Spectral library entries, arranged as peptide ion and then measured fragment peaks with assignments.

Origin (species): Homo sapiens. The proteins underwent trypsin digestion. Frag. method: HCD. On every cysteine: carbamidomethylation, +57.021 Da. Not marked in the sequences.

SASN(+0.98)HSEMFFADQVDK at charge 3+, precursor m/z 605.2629
101.07 ... 30 = imm. Q
102.06 ... 61 = imm. E
103.05 ... 31
104.05 ... 97 = imm. M
110.07 ... 169 = imm. H
120.08 ... 1000 = imm. F
129.10 ... 189 = y1-H2O
130.09 ... 97 = y1-NH3
131.08 ... 708 = a2
131.12 ... 316
133.04 ... 52
136.08 ... 186
147.11 ... 232 = y1
156.08 ... 28
157.13 ... 72
159.08 ... 342 = b2
159.09 ... 30
171.08 ... 21
175.12 ... 26
183.11 ... 68
187.07 ... 29 = int AD
187.11 ... 127 = int VD-CO
187.14 ... 19
191.12 ... 23 = int FA-CO
201.12 ... 30
209.14 ... 32
214.16 ... 30
215.10 ... 23 = int VD
217.08 ... 21 = int SE
217.14 ... 29
219.11 ... 25 = int FA
223.11 ... 118
237.14 ... 28
244.09 ... 84 = int DQ
245.08 ... 21
246.13 ... 113
251.10 ... 32
252.11 ... 29
257.10 ... 95
260.20 ... 73
262.08 ... 64
262.14 ... 135 = y2
267.15 ... 25
274.12 ... 245
278.11 ... 21
290.08 ... 66
312.16 ... 26
315.13 ... 55 = int ADQ
322.12 ... 29 = int SN(+0.98)H-H2O
340.13 ... 75 = int SN(+0.98)H
343.16 ... 23 = int DQV
357.25 ... 21
359.27 ... 29
361.21 ... 80 = y3
376.16 ... 22
403.17 ... 21
462.20 ... 21 = int FADQ
472.24 ... 20 = y4-NH3
480.18 ... 24 = b5-H2O
488.31 ... 25
489.27 ... 80 = y4
491.21 ... 43
538.19 ... 29
539.75 ... 21
541.35 ... 25
548.26 ... 90
560.19 ... 22
597.34 ... 24
602.35 ... 23
615.31 ... 49
633.31 ... 26
656.37 ... 19
675.33 ... 371 = y6
679.31 ... 31
696.26 ... 33 = b7-H2O
714.27 ... 59 = b7
727.32 ... 30 = y12 2+
770.41 ... 55
806.44 ... 198
807.43 ... 144
817.32 ... 24
819.34 ... 60 = y14-H2O 2+
822.40 ... 276 = y7
827.30 ... 28 = b8-H2O
828.35 ... 81 = y14 2+
834.31 ... 22
845.31 ... 193 = b8
917.48 ... 23
918.46 ... 26
935.48 ... 417
958.49 ... 49
969.47 ... 104 = y8
970.52 ... 97
974.37 ... 26 = b9-H2O
992.38 ... 141 = b9
1033.45 ... 23
1095.51 ... 72
1096.50 ... 76
1100.50 ... 31 = y9
1316.58 ... 69 = y11
Chance of being right: 99%

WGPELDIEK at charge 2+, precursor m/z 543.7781
102.06 ... 136 = imm. E
104.05 ... 34
110.07 ... 69
117.06 ... 17
120.08 ... 267
127.09 ... 39
129.10 ... 207 = y1-H2O
130.07 ... 357
130.09 ... 120 = y1-NH3
132.08 ... 246
136.08 ... 106
144.08 ... 43
147.11 ... 243 = y1
159.08 ... 42
159.09 ... 1000 = imm. W
160.08 ... 36
169.13 ... 19
170.06 ... 523
171.09 ... 34
175.12 ... 42
187.07 ... 47
187.11 ... 13
199.09 ... 121
199.11 ... 57
199.18 ... 367
201.12 ... 17
203.12 ... 88
204.14 ... 34
213.09 ... 15
217.14 ... 19
227.08 ... 341
227.10 ... 91
227.18 ... 252
229.12 ... 15
231.11 ... 50
233.17 ... 38
240.14 ... 37
243.13 ... 18
244.11 ... 116 = b2
244.13 ... 14
249.12 ... 51
251.10 ... 13
258.14 ... 97 = y2-H2O
260.20 ... 14
267.12 ... 19
274.19 ... 17
275.17 ... 40
276.15 ... 87 = y2
284.13 ... 50 = int GPE
286.14 ... 16
313.19 ... 15
324.13 ... 16
340.19 ... 43 = int PEL
346.21 ... 71
358.22 ... 51
389.24 ... 119 = y3
413.22 ... 42 = y7-H2O 2+
422.23 ... 340 = y7 2+
425.18 ... 117
425.24 ... 14
446.26 ... 34
453.18 ... 99
453.23 ... 17
455.21 ... 151 = int PELD
461.24 ... 68
504.27 ... 125 = y4
512.23 ... 16
526.27 ... 19
527.28 ... 32
535.27 ... 142 = parent-NH3 2+
540.30 ... 14
565.31 ... 16
566.26 ... 39
567.31 ... 29
568.30 ... 53 = int PELDI
574.32 ... 17
617.35 ... 215 = y5
625.32 ... 34
631.34 ... 269
680.38 ... 57
681.28 ... 99
690.36 ... 14
695.35 ... 16
697.34 ... 53 = int PELDIE
728.38 ... 50 = y6-H2O
730.41 ... 195
746.39 ... 120 = y6
754.36 ... 31
766.42 ... 31
770.40 ... 19
793.45 ... 15
808.42 ... 14
809.42 ... 31
843.45 ... 401 = y7
861.45 ... 306
882.46 ... 14 = y8-H2O
900.47 ... 545 = y8
938.44 ... 34
974.53 ... 51
1034.55 ... 14
Chance of being right: 99%

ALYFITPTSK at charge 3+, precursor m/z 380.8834
101.07 ... 57
102.06 ... 27
104.05 ... 86
119.05 ... 77
120.08 ... 390 = imm. F
129.07 ... 24
129.10 ... 375 = y1-H2O
130.09 ... 201 = y1-NH3
133.06 ... 66
136.08 ... 1000 = imm. Y
143.12 ... 78
147.11 ... 385 = y1
155.08 ... 26
157.13 ... 492 = a2
160.08 ... 33
165.05 ... 67
169.13 ... 65
171.08 ... 35
171.11 ... 133 = int TP-CO
173.13 ... 51
181.10 ... 98 = int TP-H2O
182.08 ... 62
183.11 ... 101
185.13 ... 283 = b2
187.14 ... 193 = int IT-CO
197.13 ... 102 = int IT-H2O
198.12 ... 26
199.11 ... 164 = int TP
199.18 ... 380
201.12 ... 55
204.14 ... 33
215.14 ... 104 = int IT
216.13 ... 143 = y2-H2O
216.63 ... 262 = y4 2+
222.02 ... 81
227.18 ... 186
233.17 ... 86 = int FI-CO
234.15 ... 456 = y2
240.65 ... 28
249.16 ... 24 = int LY-CO
253.19 ... 25
255.15 ... 34
256.13 ... 29
258.15 ... 28 = y5-H2O 2+
261.16 ... 78 = int FI
267.15 ... 55 = y5 2+
268.13 ... 115 = int PTS-H2O
272.17 ... 71
277.15 ... 62 = int LY
283.14 ... 359 = int YF-CO
286.14 ... 29 = int PTS
287.18 ... 30
290.68 ... 24
303.17 ... 156
304.15 ... 57
311.14 ... 190 = int YF
312.18 ... 24
317.18 ... 53 = y3-H2O
317.22 ... 26
327.16 ... 54
332.20 ... 67
335.19 ... 281 = y3
339.70 ... 25
340.91 ... 111
344.20 ... 30 = int FIT-H2O
345.18 ... 132
348.19 ... 624 = b3
350.86 ... 29
356.83 ... 25
362.21 ... 59 = int FIT
388.17 ... 90
388.22 ... 28 = y7-H2O 2+
396.23 ... 51
414.24 ... 179 = y4-H2O
424.22 ... 85 = int LYF
432.25 ... 744 = y4
437.25 ... 155
438.72 ... 98
450.24 ... 63
467.27 ... 118 = a4
480.30 ... 179
481.29 ... 28
488.24 ... 27
489.27 ... 63
495.26 ... 160 = b4
515.28 ... 33 = y5-H2O
532.33 ... 155
533.33 ... 319
534.33 ... 83
550.34 ... 98
551.36 ... 55
554.34 ... 24
563.36 ... 78
565.30 ... 27
582.34 ... 71
646.39 ... 116
678.39 ... 29
711.37 ... 34
793.42 ... 95
794.43 ... 29
Chance of being right: 99%